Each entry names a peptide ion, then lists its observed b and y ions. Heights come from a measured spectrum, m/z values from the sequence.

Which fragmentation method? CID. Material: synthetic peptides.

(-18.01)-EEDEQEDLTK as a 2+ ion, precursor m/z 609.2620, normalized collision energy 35
241.082 70 b2
248.160 430 y2
356.109 230 b3
361.245 300 y3
431.711 50 y7^2
476.271 809 y4
485.151 549 b4
489.225 420 y8^2
553.746 20 y9^2
613.210 60 b5
733.373 999 y6
742.253 589 b6
857.280 300 b7
862.415 80 y7
970.364 549 b8
977.442 50 y8
1071.411 669 b9

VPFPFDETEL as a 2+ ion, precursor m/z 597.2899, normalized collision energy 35
197.128 40 b2
261.145 30 y2
344.197 80 b3
362.192 30 y3
441.250 50 b4
491.235 20 y4
588.318 999 b5
606.262 30 y5
832.388 130 b7
850.383 100 y7
933.435 230 b8
1062.478 959 b9

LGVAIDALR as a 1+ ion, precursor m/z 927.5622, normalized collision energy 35
270.181 10 b3
288.203 20 y2
341.218 80 b4
359.240 999 y3
454.302 50 b5
474.267 80 y4
569.329 70 b6
587.351 30 y5
640.366 210 b7
658.388 70 y6
753.451 120 b8
757.457 140 y7
814.478 90 y8

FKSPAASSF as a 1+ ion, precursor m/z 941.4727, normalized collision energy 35
276.171 40 b2
363.203 20 b3
411.187 30 y4
460.255 40 b4
531.293 20 b5
579.277 999 y6
602.330 210 b6
666.309 609 y7
689.362 280 b7
776.394 490 b8
794.404 180 y8

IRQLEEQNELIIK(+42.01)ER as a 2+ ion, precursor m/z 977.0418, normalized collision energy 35
398.251 30 b3
449.243 10 b7^2
471.785 10 y7^2
474.267 150 y3
511.335 160 b4
528.806 40 y8^2
570.786 140 b9^2
587.351 300 y4
592.835 30 y9^2
627.328 10 b10^2
640.378 509 b5
700.435 100 y5
721.878 40 y11^2
740.412 30 b12^2
769.420 559 b6
813.519 519 y6
825.465 70 b13^2
897.479 90 b7
920.500 180 y14^2
942.562 240 y7
1011.522 130 b8
1056.605 250 y8
1140.564 450 b9
1184.663 659 y9
1253.648 270 b10
1313.706 999 y10
1366.733 609 b11
1442.749 210 y11
1479.817 529 b12
1555.833 220 y12
1649.922 70 b13
1683.891 300 y13
1778.965 500 b14

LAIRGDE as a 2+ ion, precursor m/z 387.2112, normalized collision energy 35
148.060 90 y1
185.128 340 b2
295.151 20 y5^2
298.213 10 b3
313.685 50 b6^2
320.109 30 y3
330.669 10 y6^2
454.314 60 b4
476.210 100 y4
511.335 10 b5
589.294 999 y5
626.362 200 b6
660.331 210 y6

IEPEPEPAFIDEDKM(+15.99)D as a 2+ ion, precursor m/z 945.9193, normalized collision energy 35
409.175 10 y3
653.245 20 y5
695.325 10 b6
711.808 90 y12^2
768.272 50 y6
824.856 999 y14^2
863.415 30 b8
879.401 20 b15^2
881.356 70 y7
889.377 10 y15^2
1010.483 10 b9
1028.424 20 y8
1123.567 30 b10
1196.514 80 y10
1422.609 120 y12
1482.663 10 b13
1610.758 10 b14
1648.705 20 y14

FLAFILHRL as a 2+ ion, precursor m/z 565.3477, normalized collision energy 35
261.160 310 b2
269.677 30 y4^2
288.203 190 y2
326.219 20 y5^2
332.197 270 b3
399.753 180 y6^2
421.750 50 b7^2
425.262 480 y3
435.271 599 y7^2
479.265 190 b4
491.813 120 y8^2
499.800 999 b8^2
538.346 659 y4
592.349 170 b5
651.430 450 y5
705.433 110 b6
798.498 360 y6
842.492 190 b7
869.536 509 y7
998.593 70 b8